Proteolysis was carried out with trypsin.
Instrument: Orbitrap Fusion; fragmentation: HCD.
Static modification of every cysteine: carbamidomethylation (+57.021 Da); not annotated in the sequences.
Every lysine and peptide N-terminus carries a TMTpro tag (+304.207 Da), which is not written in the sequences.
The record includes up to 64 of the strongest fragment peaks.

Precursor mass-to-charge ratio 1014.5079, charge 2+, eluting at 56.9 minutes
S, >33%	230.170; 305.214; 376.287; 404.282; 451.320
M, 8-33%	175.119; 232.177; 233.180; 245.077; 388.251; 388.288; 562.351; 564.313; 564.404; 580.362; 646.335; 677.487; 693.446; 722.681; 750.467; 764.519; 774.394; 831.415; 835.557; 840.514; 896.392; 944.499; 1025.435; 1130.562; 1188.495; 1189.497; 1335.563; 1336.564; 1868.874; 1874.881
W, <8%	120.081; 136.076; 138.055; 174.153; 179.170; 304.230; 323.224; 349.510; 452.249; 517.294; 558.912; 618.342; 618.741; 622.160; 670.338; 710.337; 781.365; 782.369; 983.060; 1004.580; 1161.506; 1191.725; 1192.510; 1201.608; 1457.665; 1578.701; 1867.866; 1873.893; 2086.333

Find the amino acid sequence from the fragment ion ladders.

The precursor has m/z 1014.5079 and charge 2+, which gives a neutral mass of 2027.001 Da.

Series: y; read from: C-terminus; start: water plus a proton (19.018):
y1 451.320: +432.302 = K(+304.21)
y2 580.362: +129.042 = E
y3 693.446: +113.084 = L/I
y4 840.514: +147.068 = F
Remainder from the last y ion to MH+: 1187.49 = residues not identified by this step

Start at 1.007 (a proton) and follow the b series from the N-terminus:
b1 404.282: +403.275 = V with the terminal +304.21
b2 564.313: +160.031 = C(+57.02)
b4 781.365: +217.052 = a gap consistent with C(+57.02) + G
b5 896.392: +115.027 = D
b6 1025.435: +129.043 = E
b7 1188.495: +163.060 = Y
b8 1335.563: +147.068 = F
From the last b ion up to MH+ less water: 674.43 = residues not identified by this step

Result: VC<gap 217.052>DEYFLEK, incomplete where a mass is shown. L is written for L/I.

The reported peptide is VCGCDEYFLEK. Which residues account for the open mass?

Gap 217.052 -> GC[Carbamidomethyl] (217.052)
The whole peptide comes to 2026.999 Da, against 2027.001 measured.

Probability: 0.99
Annotated peaks: 451.32 y1; 305.21 tag ion; 404.28 b1; 376.29 a1; 1025.44 b6; 896.39 b5; 580.36 y2; 693.45 y3; 1189.50 b7 iso1; 1188.50 b7; 840.51 y4; 1336.56 b8 iso1; 564.31 b2; 562.35 y2-H2O; 1335.56 b8; 136.08 imm. Y; 120.08 imm. F; 781.37 b4